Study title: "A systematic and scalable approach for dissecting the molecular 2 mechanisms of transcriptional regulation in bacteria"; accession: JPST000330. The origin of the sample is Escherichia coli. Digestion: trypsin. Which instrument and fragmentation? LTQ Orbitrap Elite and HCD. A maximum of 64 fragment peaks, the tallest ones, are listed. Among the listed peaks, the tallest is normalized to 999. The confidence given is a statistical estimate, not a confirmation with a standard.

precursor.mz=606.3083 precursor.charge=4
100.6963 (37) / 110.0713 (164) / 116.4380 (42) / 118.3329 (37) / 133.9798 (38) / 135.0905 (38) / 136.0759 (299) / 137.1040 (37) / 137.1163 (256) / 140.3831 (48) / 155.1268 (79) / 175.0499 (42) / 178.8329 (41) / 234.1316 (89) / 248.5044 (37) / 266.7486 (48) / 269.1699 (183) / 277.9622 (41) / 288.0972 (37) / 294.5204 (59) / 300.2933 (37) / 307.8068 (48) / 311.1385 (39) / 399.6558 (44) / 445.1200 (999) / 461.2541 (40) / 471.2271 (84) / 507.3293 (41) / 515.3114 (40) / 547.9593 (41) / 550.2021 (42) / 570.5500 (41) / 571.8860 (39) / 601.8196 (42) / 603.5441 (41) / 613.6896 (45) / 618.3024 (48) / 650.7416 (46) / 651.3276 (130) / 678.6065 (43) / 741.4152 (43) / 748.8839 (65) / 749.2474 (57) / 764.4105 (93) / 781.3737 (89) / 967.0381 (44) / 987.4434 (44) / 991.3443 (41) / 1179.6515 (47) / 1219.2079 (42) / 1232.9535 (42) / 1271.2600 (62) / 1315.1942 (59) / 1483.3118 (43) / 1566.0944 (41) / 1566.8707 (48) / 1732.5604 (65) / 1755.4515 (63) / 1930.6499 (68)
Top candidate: DGNK[+8.0142]LDLYGK[+8.0142]VDGLHYFSDNK[+8.0142] [90%]
Chemical formula: C89[13C]18H160N22[15N]6O35; Theoretical neutral mass: 2421.2027 Da; Precursor error: +0.6 ppm; Explained intensity: 33%; Backbone bonds with an ion: 7 of 20; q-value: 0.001; Precursor neutral mass: 2421.204 Da; Order not shown by the fragments: D1-D6, Y8-H15, S18-D19
Matched peaks:
imm(H)	110.0713
y2^2	135.0905
imm(Y)	136.0759
y1-18	137.1163
y1	155.1268
y2	269.1699
y4	471.2271
b15^3	547.9593
b11-17^2	601.8196
y5	618.3024
b6	651.3276
b7	764.4105
y6	781.3737